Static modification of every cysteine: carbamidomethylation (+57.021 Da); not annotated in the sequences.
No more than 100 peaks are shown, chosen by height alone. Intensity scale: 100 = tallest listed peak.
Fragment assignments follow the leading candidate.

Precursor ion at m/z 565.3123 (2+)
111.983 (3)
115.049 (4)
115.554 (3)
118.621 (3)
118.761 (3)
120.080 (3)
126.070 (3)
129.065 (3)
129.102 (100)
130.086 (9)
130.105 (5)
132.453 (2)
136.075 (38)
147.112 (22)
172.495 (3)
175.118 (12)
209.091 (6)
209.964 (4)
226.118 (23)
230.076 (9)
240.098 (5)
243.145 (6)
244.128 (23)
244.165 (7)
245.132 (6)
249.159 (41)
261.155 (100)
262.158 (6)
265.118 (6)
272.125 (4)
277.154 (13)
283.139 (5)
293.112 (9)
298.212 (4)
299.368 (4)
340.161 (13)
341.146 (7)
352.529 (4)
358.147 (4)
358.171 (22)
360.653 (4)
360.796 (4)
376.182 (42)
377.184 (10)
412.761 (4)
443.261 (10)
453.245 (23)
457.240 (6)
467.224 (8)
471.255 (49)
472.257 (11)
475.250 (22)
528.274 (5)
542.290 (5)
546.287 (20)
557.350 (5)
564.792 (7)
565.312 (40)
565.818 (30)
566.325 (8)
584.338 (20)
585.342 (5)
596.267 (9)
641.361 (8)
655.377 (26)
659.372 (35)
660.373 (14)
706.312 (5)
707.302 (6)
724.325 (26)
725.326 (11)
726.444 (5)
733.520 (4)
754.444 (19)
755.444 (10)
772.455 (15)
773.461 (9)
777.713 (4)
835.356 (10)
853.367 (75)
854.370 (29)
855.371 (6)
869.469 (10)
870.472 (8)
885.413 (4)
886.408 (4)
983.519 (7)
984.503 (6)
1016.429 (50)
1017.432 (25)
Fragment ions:
| m/z | ion |
|---|---|
| 115.05 | b2 |
| 129.10 | y1-H2O |
| 130.09 | y1-NH3 |
| 130.11 | y1-H2O 13C |
| 147.11 | y1 |
| 230.08 | b3 |
| 243.15 | y2-H2O |
| 244.13 | y2-NH3 |
| 245.13 | y2-NH3 13C |
| 261.16 | y2 |
| 262.16 | y2 13C |
| 298.21 | ILA internal |
| 340.16 | b4-H2O |
| 341.15 | b4-NH3 |
| 358.17 | b4 |
| 376.18 | y3 |
| 377.18 | y3 13C |
| 443.26 | a5 |
| 453.25 | b5-H2O |
| 457.24 | y4-H2O |
| 471.26 | b5 |
| 472.26 | b5 13C |
| 475.25 | y4 |
| 546.29 | y5 |
| 565.31 | parent²⁺ |
| 565.82 | parent²⁺ 13C |
| 566.33 | parent²⁺ 13C2 |
| 584.34 | b6 |
| 585.34 | b6 13C |
| 655.38 | b7 |
| 659.37 | y6 |
| 660.37 | y6 13C |
| 726.44 | a8 |
| 754.44 | b8 |
| 755.44 | b8 13C |
| 772.46 | y7 |
| 773.46 | y7 13C |
| 869.47 | b9 |
| 870.47 | b9 13C |
| 983.52 | b10 |
Peptide: GGDKILAVN(+0.98)NK
Conf.: confident, 99%
Other possibilities: none in contention
Mods: deamidation on N9 | Chemical formula: C48H84N14O17 | Calculated mass: 1128.6139 Da | Precursor mass error: -3.4 ppm | Explained intensity: 60% | Backbone bonds with an ion: 9 of 10 | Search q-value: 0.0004 | Source protein: Peptidase family M61 domain protein (Fjoh_2360, A5FHC7) | Measured neutral mass: 1128.610 Da | Residues the ladder does not order: none

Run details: The biological material was derived from Flavobacterium johnsoniae UW101. Sample conditions: strain: UW101; extract: SDS-PAGE gel bands, trypsin digest. The protein sample was treated with trypsin for digestion. For these measurements the instrument was Orbitrap Fusion Lumos.